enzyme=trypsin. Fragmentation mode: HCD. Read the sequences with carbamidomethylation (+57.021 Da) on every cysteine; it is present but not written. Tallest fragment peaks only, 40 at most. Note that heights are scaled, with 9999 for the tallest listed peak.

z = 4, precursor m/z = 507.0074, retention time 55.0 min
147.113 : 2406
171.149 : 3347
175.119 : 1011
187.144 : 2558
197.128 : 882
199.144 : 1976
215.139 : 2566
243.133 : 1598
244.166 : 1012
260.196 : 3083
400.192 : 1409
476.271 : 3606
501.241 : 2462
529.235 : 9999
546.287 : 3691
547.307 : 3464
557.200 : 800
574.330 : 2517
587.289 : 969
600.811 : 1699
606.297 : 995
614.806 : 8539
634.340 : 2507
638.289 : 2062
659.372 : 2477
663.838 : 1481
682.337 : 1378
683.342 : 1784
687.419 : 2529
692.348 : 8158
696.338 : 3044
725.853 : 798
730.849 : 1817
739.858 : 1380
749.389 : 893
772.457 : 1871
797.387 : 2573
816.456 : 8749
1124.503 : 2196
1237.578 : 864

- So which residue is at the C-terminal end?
  It is lysine (K).

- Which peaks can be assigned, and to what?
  {"y1": 147.113, "y2": 260.196, "y4": 476.271, "y5": 547.307, "y6": 634.340, "y11^2": 663.838, "y12^2": 692.348, "b3": 400.192, "b4": 529.235, "b10^2": 614.806, "b11^2": 696.338, "b12^2": 739.858, "y12-18^2": 683.342, "b10-17^2": 606.297, "b12-18^2": 730.849, "a4": 501.241, "internal EL-28": 215.139, "internal EL": 243.133}

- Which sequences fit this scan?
  NREELGFRPEYSASQ(+0.98)LK
Reliability: 0.99